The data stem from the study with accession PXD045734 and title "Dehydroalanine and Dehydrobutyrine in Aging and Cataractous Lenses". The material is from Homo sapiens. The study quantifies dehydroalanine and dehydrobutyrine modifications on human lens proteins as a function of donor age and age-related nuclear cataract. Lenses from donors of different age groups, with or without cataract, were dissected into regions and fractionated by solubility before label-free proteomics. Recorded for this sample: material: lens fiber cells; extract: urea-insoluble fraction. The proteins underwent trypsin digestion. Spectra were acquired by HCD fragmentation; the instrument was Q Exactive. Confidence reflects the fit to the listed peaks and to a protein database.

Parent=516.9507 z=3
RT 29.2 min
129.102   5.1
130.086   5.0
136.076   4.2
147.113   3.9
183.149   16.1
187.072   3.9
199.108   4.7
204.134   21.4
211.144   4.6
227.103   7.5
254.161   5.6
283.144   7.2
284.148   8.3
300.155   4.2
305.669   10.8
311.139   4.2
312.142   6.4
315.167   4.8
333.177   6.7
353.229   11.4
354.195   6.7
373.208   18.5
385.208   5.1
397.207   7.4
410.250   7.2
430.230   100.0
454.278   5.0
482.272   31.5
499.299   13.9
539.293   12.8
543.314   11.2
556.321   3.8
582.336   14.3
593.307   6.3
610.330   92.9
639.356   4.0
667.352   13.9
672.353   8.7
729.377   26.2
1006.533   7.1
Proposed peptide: RPVEQPLGEIPE[Carbamidomethyl]K
Probability: 70%
Precursor neutral mass: 1547.830 Da
Peak assignments: y1-H2O (129.102), y1-NH3 (130.086), y1 (147.113), internal PL-CO (183.149), internal GE (187.072), internal PL (211.144), b2 (254.161), internal LGE (300.155), b5²⁺ (305.669), y2-H2O (315.167), y2 (333.177), b3 (353.229), b6²⁺ (354.195), internal IPE[Carbamidomethyl] (397.207), y3 (430.230), a4 (454.278), b4 (482.272), y4 (543.314), a5 (582.336), b5-NH3 (593.307), b5 (610.330), y5 (672.353), y6 (729.377), b9 (1006.533)